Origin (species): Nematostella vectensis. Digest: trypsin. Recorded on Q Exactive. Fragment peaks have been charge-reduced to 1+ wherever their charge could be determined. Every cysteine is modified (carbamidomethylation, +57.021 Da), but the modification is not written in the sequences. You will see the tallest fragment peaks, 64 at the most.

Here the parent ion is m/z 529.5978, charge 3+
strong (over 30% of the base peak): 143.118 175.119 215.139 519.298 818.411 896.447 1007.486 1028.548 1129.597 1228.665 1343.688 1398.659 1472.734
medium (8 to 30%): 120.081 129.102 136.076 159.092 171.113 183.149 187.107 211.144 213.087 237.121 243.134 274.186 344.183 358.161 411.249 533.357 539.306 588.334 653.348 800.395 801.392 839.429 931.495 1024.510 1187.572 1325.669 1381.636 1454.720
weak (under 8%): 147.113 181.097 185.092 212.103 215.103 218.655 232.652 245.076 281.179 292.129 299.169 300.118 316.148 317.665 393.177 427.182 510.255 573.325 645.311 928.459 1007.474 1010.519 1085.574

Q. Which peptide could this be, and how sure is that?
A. GIQTYQGWNQHVR [very strong, 99%]

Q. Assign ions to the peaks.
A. {"136.076": "imm Y", "143.118": "a(2)+", "159.092": "imm W", "171.113": "b(2)+", "175.119": "y(1)+", "274.186": "y(2)+", "299.169": "b(3)+", "393.177": "internal QTY", "411.249": "y(3)+", "539.306": "y(4)+", "653.348": "y(5)+", "839.429": "y(6)+", "896.447": "y(7)+", "1007.486": "y(8)-NH3+", "1024.510": "y(8)+", "1187.572": "y(9)+", "1398.659": "y(11)-H2O+"}

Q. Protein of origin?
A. D-serine dehydratase-like domain-containing protein (NEMVEDRAFT_v1g216488, A7SRW6), residues 116 to 128.

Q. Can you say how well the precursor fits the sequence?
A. Computed m/z 529.5989, giving -2.1 ppm error.

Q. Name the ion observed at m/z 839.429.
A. The annotation at m/z 839.429 is y(6)+, which stands for the last 6 residues (WNQHVR), charge 1+.